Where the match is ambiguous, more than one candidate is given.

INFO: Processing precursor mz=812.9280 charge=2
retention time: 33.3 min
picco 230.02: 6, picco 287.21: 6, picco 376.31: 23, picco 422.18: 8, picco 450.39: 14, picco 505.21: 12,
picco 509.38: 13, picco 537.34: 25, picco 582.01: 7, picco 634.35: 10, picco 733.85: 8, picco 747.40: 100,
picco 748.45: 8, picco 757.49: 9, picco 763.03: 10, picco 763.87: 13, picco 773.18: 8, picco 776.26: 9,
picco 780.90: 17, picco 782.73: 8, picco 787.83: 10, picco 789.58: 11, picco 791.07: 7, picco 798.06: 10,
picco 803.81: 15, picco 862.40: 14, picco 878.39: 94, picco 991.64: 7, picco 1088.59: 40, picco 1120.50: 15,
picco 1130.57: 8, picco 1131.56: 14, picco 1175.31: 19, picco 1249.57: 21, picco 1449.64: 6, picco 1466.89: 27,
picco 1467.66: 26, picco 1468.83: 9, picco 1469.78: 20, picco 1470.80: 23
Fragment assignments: y1 +K(tmt) = 376.31, y2 +E = 505.21, y4 +LE = 747.40, y5 +D = 862.40, y7 +PE = 1088.59, b1 +(tmt)-G = 287.21, b2 +Y = 450.39, b3 +S = 537.34, b6 +PED = 878.39, b8 +LE = 1120.50, b9 +E = 1249.57, a2 = 422.18, a3 = 509.38, b4 or y3 = 634.35, precursor-H2O(2+) = 803.81, y4 iso1 = 748.45
Putative peptide: (tmt)-GYSPEDLEEK(tmt)
Confidence: 99%
Modified residues: a TMT 6/10/11-plex tag on the N-terminus and a TMT 6/10/11-plex tag on K10
Elemental formula: C66[13C]8H115N13[15N]2O25
Theoretical neutral mass: 1623.8398 Da
Mass error: +1.0 ppm
Bonds covered: 7 of 9
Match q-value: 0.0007
Protein: Gem-associated protein 6 (Gemin6, Q9CX53)
Protein positions: 92-101
Taxon: Mus musculus
Residues whose order the peaks leave open: P4-E5, L7-E8

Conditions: Species in the dataset: Homo sapiens and Mus musculus. The study asks how the CTLH (GID) ubiquitin ligase complex, directed by YPEL5, eliminates RNA-regulatory proteins during late erythropoiesis. These runs are the 12 basic reversed-phase fractions of one TMT-multiplexed proteomics experiment on sorted blood reticulocytes, apparently comparing mice deficient in UBE2H or MAEA (CTLH pathway components) with controls. Sample details: material: sorted blood reticulocytes; method: TMT multiplexed, SPS-MS3 with FAIMS; fraction: BPRP fraction 06. Protease for the digest: trypsin. The peptide ions were fragmented by CID. MS2 resolution: low (0.5 m/z tolerance).